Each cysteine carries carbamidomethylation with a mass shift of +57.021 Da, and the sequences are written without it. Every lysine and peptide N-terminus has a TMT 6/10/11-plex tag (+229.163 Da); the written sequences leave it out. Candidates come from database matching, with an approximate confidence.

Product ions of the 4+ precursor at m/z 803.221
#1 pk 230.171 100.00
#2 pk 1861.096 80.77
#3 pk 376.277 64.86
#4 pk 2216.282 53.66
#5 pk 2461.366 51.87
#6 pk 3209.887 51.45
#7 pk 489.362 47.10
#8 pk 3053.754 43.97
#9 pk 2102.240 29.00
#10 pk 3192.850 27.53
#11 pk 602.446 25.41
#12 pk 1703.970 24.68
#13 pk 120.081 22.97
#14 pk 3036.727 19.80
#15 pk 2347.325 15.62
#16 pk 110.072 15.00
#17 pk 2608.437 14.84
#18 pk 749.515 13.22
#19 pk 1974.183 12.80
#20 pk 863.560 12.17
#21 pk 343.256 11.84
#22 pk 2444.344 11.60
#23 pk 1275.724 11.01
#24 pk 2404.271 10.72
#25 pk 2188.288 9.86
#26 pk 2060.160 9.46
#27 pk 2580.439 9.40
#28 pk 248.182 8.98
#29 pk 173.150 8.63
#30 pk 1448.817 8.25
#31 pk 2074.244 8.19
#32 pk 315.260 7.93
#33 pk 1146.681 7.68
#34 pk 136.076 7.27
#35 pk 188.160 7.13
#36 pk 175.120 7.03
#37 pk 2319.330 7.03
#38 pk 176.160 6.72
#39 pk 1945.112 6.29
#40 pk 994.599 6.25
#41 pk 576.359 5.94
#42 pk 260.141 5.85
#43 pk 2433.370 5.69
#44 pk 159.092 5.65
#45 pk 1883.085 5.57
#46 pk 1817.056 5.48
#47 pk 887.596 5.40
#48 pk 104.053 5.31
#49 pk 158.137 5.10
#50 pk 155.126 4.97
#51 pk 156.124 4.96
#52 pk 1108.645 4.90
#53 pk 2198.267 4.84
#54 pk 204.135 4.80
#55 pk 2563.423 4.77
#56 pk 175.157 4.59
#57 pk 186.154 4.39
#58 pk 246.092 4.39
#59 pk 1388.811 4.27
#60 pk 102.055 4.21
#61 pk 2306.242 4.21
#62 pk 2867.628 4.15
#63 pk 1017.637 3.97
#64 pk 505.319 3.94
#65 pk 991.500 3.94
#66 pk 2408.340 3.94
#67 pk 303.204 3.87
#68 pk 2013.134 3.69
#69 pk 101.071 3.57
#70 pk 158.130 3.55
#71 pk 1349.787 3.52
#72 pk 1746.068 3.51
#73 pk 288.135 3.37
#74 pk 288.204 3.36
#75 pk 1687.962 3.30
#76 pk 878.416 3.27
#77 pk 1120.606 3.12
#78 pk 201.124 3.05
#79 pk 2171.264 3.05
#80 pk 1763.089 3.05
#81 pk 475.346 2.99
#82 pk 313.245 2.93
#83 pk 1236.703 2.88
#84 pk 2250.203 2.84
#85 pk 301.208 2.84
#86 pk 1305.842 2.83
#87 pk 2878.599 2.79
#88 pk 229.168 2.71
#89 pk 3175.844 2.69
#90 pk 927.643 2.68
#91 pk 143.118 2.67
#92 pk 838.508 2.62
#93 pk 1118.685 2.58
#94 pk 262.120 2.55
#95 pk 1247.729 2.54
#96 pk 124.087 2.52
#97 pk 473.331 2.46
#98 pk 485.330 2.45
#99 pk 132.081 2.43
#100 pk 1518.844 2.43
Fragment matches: y1 +K 376.28; y2 +L 489.36; y3 +L 602.45; y4 +F 749.52; y5 +N 863.56; y6 +M 994.60; y7 +N 1108.65; y8 +Q 1236.70; y9 +I 1349.79; y18 2867.63; b1 +L 343.26; b5 1017.64; b6 +E 1146.68; b7 +E 1275.72; b8 +L 1388.81; b9 +K 1746.07; b10 +D 1861.10; b11 +I 1974.18; b12 +Q 2102.24; b13 +N 2216.28; b14 +M 2347.33; b15 +N 2461.37; b16 +F 2608.44; b13-H2O 2198.27; b15-NH3 2444.34; a1 315.26; a6 1118.69; a7 1247.73; a12 2074.24; a13 2188.29; a14 2319.33; a15 2433.37; a16 2580.44; p 3209.89; internal NM 246.09; internal NF 262.12; immonium Q 101.07; immonium E 102.06; immonium M 104.05; immonium F 120.08; whole tag 230.17
First choice: LTSKEEELKDIQNMNFLLK, probability 99%
Modifications: only the fixed ones
Elemental formula: C133[13C]16H249N29[15N]4O41S
Calculated mass: 3208.8553 Da
Matched intensity: 67%
Observed mass: 3208.855 Da

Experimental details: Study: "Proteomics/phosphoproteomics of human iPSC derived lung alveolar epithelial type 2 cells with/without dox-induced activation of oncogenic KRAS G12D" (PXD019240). Sample source (organism): Homo sapiens. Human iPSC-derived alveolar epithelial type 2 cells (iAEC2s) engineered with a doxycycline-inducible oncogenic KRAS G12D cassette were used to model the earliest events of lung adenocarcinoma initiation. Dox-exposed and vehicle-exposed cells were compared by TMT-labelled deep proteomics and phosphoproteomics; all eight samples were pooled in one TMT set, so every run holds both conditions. Sample conditions: strain: iPSC line with NKX2-1 GFP and SFTPC tdTomato reporters; material: iPSC-derived alveolar epithelial type 2 cells; genotype: doxycycline-inducible KRAS G12D in AAVS1; extract: whole proteome; tmt mix: doxycycline vs vehicle. The proteins underwent trypsin digestion. The data come from Q Exactive HF-X. Where isotope peaks gave a fragment's charge, it was converted to its singly charged m/z.